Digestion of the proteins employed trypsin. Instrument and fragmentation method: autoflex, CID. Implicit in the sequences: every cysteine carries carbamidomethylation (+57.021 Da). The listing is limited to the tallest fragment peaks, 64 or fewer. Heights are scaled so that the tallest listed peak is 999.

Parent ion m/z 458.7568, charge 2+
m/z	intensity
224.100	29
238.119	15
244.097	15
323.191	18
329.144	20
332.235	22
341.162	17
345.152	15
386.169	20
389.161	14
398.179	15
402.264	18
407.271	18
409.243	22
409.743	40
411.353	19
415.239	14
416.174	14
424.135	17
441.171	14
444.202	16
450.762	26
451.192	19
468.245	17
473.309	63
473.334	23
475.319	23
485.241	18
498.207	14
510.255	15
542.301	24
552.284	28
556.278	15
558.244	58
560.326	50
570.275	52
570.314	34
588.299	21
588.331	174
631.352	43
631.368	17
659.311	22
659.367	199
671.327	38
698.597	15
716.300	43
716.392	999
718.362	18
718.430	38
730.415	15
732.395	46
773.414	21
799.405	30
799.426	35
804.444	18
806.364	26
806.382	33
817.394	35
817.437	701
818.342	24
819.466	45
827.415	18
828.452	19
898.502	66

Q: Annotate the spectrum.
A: 402.264: y4 | 473.309: y5 | 588.331: y6 | 659.367: y7 | 716.392: y8 | 817.437: y9 | 444.202: b5 | 799.426: y9-H2O | 498.207: b6-NH3 | 329.144: internal AN(+0.98)AA

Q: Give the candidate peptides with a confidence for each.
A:
1. VTGAN(+0.98)AAAIK [0.99]